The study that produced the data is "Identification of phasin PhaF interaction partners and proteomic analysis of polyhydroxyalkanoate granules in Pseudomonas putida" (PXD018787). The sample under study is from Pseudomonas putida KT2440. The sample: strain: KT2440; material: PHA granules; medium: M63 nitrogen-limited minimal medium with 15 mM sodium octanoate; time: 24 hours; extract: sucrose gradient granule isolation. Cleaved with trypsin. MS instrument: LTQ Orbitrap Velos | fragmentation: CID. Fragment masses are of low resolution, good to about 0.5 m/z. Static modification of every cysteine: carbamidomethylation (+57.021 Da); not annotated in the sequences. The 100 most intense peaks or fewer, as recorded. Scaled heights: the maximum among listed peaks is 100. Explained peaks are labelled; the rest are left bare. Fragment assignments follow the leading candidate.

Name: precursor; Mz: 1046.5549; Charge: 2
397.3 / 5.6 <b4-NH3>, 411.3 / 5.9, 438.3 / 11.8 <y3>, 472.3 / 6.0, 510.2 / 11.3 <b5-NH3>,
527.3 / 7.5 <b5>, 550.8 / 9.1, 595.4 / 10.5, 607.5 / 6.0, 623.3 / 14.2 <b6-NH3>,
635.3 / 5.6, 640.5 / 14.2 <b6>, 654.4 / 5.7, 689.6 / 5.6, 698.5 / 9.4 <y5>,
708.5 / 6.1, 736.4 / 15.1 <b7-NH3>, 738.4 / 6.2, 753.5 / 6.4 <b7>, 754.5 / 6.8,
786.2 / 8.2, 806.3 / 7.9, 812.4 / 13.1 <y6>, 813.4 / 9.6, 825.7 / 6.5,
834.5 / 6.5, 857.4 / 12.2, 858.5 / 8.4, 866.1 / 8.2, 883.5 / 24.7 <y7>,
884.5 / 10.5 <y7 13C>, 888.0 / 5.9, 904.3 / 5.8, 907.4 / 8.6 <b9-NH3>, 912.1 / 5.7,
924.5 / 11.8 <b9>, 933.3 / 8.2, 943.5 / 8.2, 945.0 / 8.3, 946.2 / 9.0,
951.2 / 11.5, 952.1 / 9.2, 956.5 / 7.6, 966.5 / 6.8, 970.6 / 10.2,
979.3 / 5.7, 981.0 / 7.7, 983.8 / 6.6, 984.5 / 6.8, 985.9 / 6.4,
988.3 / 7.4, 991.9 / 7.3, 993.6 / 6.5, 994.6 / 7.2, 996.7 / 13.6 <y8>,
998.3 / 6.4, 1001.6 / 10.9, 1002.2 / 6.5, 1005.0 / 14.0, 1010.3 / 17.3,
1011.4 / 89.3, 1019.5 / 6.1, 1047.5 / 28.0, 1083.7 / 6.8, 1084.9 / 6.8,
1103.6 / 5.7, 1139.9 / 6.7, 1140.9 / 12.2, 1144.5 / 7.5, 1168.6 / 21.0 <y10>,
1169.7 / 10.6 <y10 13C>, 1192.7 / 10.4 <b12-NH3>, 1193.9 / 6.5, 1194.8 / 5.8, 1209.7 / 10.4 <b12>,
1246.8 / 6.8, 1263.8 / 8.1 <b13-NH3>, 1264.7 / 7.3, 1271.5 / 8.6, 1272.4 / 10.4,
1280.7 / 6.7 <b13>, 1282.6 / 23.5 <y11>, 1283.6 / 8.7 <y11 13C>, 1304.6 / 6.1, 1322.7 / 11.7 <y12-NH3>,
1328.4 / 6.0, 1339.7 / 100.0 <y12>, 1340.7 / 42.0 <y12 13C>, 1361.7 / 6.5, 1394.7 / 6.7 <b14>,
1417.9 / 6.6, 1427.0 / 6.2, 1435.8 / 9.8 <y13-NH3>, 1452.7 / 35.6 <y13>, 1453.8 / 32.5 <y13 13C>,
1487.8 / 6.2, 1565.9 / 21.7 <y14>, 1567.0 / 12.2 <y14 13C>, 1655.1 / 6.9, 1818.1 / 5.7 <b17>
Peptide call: LDNALIIGNGDLANFLYQK
Posterior probability: 99%
PTMs: none
Chemical formula: C95H150N24O29
Calculated monoisotopic mass: 2091.1001 Da
Mass error: -2.3 ppm
Matched intensity: 48%
Backbone bonds with an ion: 11 of 18
Protein match: Sugar transferase (PP_3142, Q88I59)
Location: 144-162
Stretches of unproven order: L1-L5, G10-D11, F15-L16, Q18-K19